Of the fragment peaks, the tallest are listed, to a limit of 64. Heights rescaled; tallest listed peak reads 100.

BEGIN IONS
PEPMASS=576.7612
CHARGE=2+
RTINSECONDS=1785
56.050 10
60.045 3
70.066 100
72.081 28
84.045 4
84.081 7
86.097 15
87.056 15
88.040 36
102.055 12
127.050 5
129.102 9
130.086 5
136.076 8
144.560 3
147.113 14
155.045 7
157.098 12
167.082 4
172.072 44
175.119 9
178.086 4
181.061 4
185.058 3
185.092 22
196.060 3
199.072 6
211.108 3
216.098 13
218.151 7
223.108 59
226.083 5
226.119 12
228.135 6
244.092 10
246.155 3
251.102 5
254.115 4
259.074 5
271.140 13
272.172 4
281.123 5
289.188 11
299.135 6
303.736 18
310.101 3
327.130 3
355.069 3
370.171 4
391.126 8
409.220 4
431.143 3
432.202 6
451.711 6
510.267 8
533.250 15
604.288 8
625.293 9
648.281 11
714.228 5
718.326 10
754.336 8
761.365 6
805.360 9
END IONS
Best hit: GNVQEDTYAR [fairly confident]
PTMs: none
Elemental formula: C47H73N15O19
Intensity explained: 30%
Bonds covered: 8 of 9
Source protein: DNA polymerase III PolC-type (polC, A0ABM9MRV6)
Position in protein: 294-303
Order not shown by the fragments: G1-N2
Peaks accounted for: 72.081 imm(V); 84.045 imm(E-18); 87.056 imm(N); 88.040 imm(D); 102.055 imm(E); 136.076 imm(Y); 155.045 b2-17; 172.072 b2; 175.119 y1; 246.155 y2; 254.115 b3-17; 271.140 b3; 409.220 y3; 510.267 y4; 625.293 y5; 754.336 y6

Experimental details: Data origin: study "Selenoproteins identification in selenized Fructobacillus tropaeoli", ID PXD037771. organism=Fructobacillus tropaeoli. The sample: strain: CRL 2034; material: cell-free extract; medium: MRSf; time: 24 h growth; extract: size-exclusion chromatography selenium peak fraction, trypsin digest. Proteins were proteolysed with trypsin. Instrument: Q Exactive HF, HCD.